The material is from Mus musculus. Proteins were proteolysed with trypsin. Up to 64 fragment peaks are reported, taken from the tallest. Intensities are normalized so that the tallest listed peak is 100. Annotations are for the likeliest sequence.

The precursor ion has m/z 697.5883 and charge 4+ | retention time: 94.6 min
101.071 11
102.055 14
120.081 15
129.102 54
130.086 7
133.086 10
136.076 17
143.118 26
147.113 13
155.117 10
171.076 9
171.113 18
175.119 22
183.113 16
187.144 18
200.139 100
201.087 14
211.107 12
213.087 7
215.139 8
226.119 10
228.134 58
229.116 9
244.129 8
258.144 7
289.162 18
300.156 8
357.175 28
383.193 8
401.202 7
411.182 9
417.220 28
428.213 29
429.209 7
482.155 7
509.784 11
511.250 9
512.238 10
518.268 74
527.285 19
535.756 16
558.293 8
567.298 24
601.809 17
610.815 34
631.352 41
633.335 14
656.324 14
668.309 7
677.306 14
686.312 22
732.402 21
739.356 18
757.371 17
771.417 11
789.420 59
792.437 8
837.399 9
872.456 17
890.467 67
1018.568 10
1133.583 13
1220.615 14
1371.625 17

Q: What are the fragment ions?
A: 101.071 imm Q, 102.055 imm E, 143.118 internal-AV-CO, 171.113 internal-AV, 175.119 y1+, 187.144 internal-TL-CO, 200.139 a2+, 201.087 internal-EA, 211.107 b2-NH3+, 215.139 internal-TL, 228.134 b2+, 244.129 internal-DK, 258.144 internal-LGS, 289.162 y2+, 300.156 internal-EAV, 357.175 b3+, 401.202 internal-AVET, 411.182 b4-NH3+, 417.220 y3+, 428.213 b4+, 482.155 internal-C[Trioxidation]SDK, 509.784 y9++, 518.268 y4+, 527.285 b5+, 558.293 y10-H2O++, 567.298 y10++, 601.809 y11-H2O++, 610.815 y11++, 631.352 y5+, 656.324 b6+, 677.306 y12-H2O++, 686.312 y12++, 732.402 y6+, 739.356 b7-H2O+, 757.371 b7+, 771.417 y7-H2O+, 789.420 y7+, 872.456 y8-H2O+, 890.467 y8+, 1018.568 y9+, 1133.583 y10+, 1220.615 y11+, 1371.625 y12+

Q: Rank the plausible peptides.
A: NLEAVETLGSTSTIC[Trioxidation]SDKTGTLTQNR
Est. probability: 90%

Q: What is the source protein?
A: Sodium/potassium-transporting ATPase subunit alpha-1 (Atp1a1, Q8VDN2), residues 360 to 385; the same sequence is also encoded elsewhere (other genes: 3).

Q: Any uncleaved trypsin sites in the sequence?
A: 1, C-terminal to K18.

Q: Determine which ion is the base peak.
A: It is a2+ at m/z 200.139: the first 2 residues (NL), charge 1+, minus CO.